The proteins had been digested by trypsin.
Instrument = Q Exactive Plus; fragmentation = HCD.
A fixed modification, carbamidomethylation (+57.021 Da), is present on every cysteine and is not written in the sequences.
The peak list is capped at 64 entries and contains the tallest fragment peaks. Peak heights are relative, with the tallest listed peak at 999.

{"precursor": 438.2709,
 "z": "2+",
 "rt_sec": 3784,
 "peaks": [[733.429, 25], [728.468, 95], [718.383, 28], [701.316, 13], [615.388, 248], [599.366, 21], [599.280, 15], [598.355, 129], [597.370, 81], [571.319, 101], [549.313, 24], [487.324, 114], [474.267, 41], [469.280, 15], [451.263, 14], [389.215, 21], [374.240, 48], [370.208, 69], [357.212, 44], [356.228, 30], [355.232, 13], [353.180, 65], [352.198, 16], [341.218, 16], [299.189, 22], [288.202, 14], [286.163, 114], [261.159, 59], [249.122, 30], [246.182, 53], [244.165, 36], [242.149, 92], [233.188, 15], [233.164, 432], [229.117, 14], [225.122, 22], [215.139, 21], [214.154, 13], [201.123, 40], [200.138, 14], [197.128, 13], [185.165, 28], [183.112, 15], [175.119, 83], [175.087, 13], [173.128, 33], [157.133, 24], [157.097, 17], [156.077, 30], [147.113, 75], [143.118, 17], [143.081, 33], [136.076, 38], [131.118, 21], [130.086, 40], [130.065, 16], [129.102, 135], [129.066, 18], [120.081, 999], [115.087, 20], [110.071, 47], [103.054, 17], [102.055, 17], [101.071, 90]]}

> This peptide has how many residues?
7 residues in total.

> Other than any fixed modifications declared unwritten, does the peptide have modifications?
Modifications to report: none.

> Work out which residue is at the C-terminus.
It is lysine (K).

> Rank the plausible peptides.
FLQLQVK
Certainty: 0.99

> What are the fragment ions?
147.113,y1
246.182,y2
374.240,y3
487.324,y4
244.165,y4++
615.388,y5
728.468,y6
261.159,b2
389.215,b3
129.102,y1-H2O
130.086,y1-NH3
357.212,y3-NH3
598.355,y5-NH3
356.228,y6-NH3++
233.164,a2
214.154,internal LQ-CO
242.149,internal LQ
341.218,internal LQV
355.232,internal LQL
370.208,internal QLQ
469.280,internal QLQV
101.071,imm Q
120.081,imm F

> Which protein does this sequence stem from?
BHLH domain-containing protein (AXG93_723s1170, A0A176VEA5), residues 549 to 555; number of other genes with the same peptide: 1.

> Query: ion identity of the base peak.
Identity of m/z 120.081: imm F - the immonium ion of phenylalanine.

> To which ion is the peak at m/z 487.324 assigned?
The peak at m/z 487.324 is y4: the last 4 residues (LQVK), charge 1+.

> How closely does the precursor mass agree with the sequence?
The calculated m/z is 438.2711, so the error is -0.4 ppm.